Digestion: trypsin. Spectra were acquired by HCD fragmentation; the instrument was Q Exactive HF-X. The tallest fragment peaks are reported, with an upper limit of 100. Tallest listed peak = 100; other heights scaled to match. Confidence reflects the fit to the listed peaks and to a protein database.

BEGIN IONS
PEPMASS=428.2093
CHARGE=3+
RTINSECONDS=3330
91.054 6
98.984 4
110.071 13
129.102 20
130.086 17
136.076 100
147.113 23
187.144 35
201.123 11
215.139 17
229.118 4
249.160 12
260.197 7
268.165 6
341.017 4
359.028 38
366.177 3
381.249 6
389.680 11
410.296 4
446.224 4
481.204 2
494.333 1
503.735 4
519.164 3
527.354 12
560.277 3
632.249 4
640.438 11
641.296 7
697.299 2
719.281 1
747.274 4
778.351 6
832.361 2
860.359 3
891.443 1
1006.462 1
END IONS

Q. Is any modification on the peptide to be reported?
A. No.

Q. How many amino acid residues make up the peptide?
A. 10 residues long.

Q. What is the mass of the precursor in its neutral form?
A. Multiplying (m/z − 1.00728) by 3 gives a neutral mass of 1281.606 Da.

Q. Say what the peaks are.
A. 147.113 is y1 +K, 260.197 is y2 +L, 641.296 is y5 +DCY, 778.351 is y6 +H, 389.680 is y6++, 891.443 is y7 +L, 446.224 is y7++, 1006.462 is y8 +D, 503.735 is y8++, 560.277 is y9++ +L, 860.359 is b7, 129.102 is y1-H2O, 130.086 is y1-NH3, 249.160 is a2, 832.361 is a7, 201.123 is int. LD-CO, 229.118 is int. LD, 366.177 is int. DLH, 481.204 is int. DLHD, 519.164 is int. HDCY, 110.071 is immonium H, 136.076 is immonium Y

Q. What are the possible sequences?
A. YLDLHDCYLK (very high)

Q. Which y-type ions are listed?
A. y1, y2, y5, y6, y7, y8 and y9.

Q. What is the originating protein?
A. Splicing factor 3A subunit 3 (Sf3a3, Q9D554), residues 139 to 148.